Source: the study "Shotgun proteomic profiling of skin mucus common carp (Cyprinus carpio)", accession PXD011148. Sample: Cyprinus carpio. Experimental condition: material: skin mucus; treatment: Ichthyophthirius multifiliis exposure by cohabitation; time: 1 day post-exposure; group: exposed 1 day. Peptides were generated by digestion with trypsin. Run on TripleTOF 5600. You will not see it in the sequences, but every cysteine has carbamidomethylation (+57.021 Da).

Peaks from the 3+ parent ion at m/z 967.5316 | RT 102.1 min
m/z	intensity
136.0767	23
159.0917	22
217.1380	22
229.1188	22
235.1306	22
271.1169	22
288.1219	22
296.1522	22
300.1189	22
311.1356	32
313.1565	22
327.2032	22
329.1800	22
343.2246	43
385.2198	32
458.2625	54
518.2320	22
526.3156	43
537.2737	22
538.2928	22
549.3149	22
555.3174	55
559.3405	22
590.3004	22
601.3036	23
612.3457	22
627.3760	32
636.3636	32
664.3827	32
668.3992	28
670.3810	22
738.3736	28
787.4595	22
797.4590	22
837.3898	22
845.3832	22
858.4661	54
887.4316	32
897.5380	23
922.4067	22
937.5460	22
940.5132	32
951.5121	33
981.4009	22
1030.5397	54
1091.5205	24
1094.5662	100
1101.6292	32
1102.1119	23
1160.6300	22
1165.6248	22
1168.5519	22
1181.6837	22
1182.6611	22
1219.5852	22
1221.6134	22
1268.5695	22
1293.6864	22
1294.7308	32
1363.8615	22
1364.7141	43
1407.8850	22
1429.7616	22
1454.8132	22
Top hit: NKGLLTPGTSLVLLEAQAATGFM[Oxidation]IDPVK (confidence 90%)
Molecular formula: C130H218N32O40S; Monoisotopic mass: 2899.5729 Da; Intensity explained: 20%; Bond coverage: 7 of 27; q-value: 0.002; Order taken from the database: N1-T6, P7-V12, A16-A18, A19-M23, D25-K28
Peak annotations:
* 458.2625 = y(4)
* 1094.5662 = y(10)
* 1364.7141 = y(13)
* 627.3760 = b(6)
* 1181.6837 = b(12)
* 1407.8850 = b(14)
* 1165.6248 = b(23)^2
* 738.3736 = y(14)-H2O^2
* 951.5121 = b(10)-H2O